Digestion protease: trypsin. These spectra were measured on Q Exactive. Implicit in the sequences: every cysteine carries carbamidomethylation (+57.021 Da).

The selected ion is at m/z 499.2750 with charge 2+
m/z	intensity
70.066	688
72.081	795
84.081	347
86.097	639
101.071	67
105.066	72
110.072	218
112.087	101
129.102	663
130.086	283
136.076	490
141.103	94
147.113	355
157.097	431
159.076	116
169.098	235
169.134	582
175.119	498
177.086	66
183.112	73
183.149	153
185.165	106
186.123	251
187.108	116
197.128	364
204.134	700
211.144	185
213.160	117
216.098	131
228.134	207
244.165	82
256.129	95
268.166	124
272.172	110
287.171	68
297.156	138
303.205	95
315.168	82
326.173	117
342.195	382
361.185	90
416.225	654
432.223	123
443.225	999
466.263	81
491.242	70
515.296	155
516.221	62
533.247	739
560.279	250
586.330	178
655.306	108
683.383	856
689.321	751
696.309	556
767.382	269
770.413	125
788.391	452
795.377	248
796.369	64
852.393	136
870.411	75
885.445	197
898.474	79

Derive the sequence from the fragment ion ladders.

Given a precursor m/z of 499.2750 and a charge of 2+, the neutral mass equals 996.535 Da.

The y ions, taken from the C-terminus, build up from water plus a proton (19.018):
y1 175.119: +156.101 = R
y 416.225: +241.106 = a stretch that the mass alone does not identify
y 515.296: +99.071 = V
y 586.330: +71.034 = A
y 683.383: +97.053 = P
y 770.413: +87.030 = S
y 898.474: +128.061 = possibly Q, or A + G
Taking the last y ion from MH+ leaves 99.07 = V

b ions in order from the N-terminus, measured from a proton (1.007):
b 157.097: +156.090 = possibly R, or G + V
b 228.134: +71.037 = A
b 315.168: +87.034 = S

Given the precursor mass, the b ion at 157.097 and the y ion at 898.474 break bonds that are 57.02 apart: G

Reading, N- to C-terminus: VGASPAV[gap 241.106]R (unresolved stretches are given as masses).

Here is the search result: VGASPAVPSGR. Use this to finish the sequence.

PSG accounts for the 241.106 gap (calc. 241.106).
Its calculated mass is 996.535 Da, and the precursor gives 996.535.

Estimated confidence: 99%
Interpreted peaks:
y1 +R: 175.119
y4 +PSG: 416.225
y5 +V: 515.296
y6 +A: 586.330
y7 +P: 683.383
y7(2+): 342.195
y8 +S: 770.413
y10 +GA: 898.474
b2 +VG: 157.097
b3 +A: 228.134
b4 +S: 315.168
b4-18: 297.156
a2: 129.102
a4: 287.171
int GAS: 216.098
int ASP: 256.129
int PAV: 268.166
Imm-P: 70.066
Imm-V: 72.081
Imm-R-17: 112.087
Probably co-isolated: RFNDYVGK/2 at m/z 499.76, with y1 147.113, y2 204.134, y3 303.205, y4 466.263, b4 533.247, b5 696.309, b6 795.377